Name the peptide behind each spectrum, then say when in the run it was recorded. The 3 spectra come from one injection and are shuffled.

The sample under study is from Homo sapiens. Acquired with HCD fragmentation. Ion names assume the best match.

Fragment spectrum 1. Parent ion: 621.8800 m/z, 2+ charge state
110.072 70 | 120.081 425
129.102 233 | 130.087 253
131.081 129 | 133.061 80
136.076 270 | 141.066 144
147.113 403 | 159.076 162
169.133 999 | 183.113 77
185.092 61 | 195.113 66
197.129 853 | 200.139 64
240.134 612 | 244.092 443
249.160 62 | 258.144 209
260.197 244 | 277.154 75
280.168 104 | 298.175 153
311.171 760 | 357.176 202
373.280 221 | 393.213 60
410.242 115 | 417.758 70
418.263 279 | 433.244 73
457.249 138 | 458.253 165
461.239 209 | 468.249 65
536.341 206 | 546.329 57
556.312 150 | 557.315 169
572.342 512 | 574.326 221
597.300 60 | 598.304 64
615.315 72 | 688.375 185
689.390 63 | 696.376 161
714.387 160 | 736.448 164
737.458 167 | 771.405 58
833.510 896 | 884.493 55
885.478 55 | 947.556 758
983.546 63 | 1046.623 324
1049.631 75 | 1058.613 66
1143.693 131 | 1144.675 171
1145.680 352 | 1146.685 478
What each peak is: {"147.113": "y1", "260.197": "y2", "373.280": "y3", "536.341": "y4", "736.448": "y6", "833.510": "y7", "947.556": "y8", "1046.623": "y9", "1143.693": "y10", "572.342": "y10(2+)", "197.129": "b2", "410.242": "b4", "983.546": "b9", "129.102": "y1-H2O", "130.087": "y1-NH3", "393.213": "b4-NH3", "689.390": "b7-H2O", "169.133": "a2", "185.092": "int. PS", "249.160": "int. LY-CO", "277.154": "int. LY", "280.168": "int. PSL-H2O", "298.175": "int. PSL", "311.171": "int. PVN", "461.239": "int. PSLY", "574.326": "int. PSLYL", "136.076": "immonium Y"}
Ranking:
1. VPVNPSLYLIK [90%]
tR = 57.5 min

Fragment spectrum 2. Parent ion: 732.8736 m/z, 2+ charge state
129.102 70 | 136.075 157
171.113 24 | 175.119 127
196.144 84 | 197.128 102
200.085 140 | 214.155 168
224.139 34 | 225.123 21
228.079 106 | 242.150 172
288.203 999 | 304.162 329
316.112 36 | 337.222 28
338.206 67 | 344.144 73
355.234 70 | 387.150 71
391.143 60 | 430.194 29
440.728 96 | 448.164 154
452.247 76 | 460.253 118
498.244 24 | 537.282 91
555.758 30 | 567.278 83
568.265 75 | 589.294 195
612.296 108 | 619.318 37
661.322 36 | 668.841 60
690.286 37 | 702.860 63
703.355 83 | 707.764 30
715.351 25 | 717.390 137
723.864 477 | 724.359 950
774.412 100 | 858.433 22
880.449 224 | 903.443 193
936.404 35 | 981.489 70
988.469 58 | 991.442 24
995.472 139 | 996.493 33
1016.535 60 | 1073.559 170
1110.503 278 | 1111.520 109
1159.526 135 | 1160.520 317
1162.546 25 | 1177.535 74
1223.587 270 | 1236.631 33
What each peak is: {"175.119": "y1", "288.203": "y2", "460.253": "y4", "589.294": "y5", "717.390": "y6", "880.449": "y7", "440.728": "y7(2+)", "995.472": "y8", "498.244": "y8(2+)", "1110.503": "y9", "555.758": "y9(2+)", "1223.587": "y10", "612.296": "y10(2+)", "668.841": "y11(2+)", "242.150": "b2", "355.234": "b3", "1177.535": "b10", "224.139": "b2-H2O", "225.123": "b2-NH3", "337.222": "b3-H2O", "338.206": "b3-NH3", "452.247": "b4-H2O", "567.278": "b5-H2O", "568.265": "b5-NH3", "858.433": "b7-H2O", "988.469": "b8-NH3", "1159.526": "b10-H2O", "1160.520": "b10-NH3", "214.155": "a2", "723.864": "parent-H2O(2+)", "724.359": "parent-NH3(2+)", "344.144": "int. LDD", "430.194": "int. KEGD", "136.075": "immonium Y"}
Ranking:
1. QLLDDYKEGDLR [99%]
tR = 40.3 min

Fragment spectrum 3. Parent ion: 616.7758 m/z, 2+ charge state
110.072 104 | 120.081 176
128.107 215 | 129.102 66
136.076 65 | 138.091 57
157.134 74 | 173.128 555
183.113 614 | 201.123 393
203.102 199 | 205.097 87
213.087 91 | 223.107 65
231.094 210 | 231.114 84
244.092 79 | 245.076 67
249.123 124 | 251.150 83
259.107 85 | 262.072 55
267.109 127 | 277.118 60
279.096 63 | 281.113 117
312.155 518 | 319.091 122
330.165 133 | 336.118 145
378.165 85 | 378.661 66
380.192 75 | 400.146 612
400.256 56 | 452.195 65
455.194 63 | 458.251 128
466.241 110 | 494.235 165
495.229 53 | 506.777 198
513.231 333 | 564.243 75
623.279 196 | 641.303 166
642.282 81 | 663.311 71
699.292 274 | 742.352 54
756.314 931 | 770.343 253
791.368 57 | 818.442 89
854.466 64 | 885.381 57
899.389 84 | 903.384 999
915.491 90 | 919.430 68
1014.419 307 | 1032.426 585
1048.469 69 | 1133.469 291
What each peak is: {"400.146": "y3", "513.231": "y4", "699.292": "y6", "756.314": "y7", "378.661": "y7(2+)", "903.384": "y8", "452.195": "y8(2+)", "1032.426": "y9", "1133.469": "y10", "201.123": "b2", "330.165": "b3", "245.076": "y2-H2O", "1014.419": "y9-H2O", "183.113": "b2-H2O", "312.155": "b3-H2O", "173.128": "a2", "205.097": "int. FG", "244.092": "int. GGE", "249.123": "int. EF-CO", "251.150": "int. LH", "259.107": "int. EF-H2O", "267.109": "int. HE", "277.118": "int. EF", "378.165": "int. TEF", "380.192": "int. ELH", "110.072": "immonium H", "120.081": "immonium F"}
Ranking:
1. VTEFGGELHED [99%]
tR = 38.9 min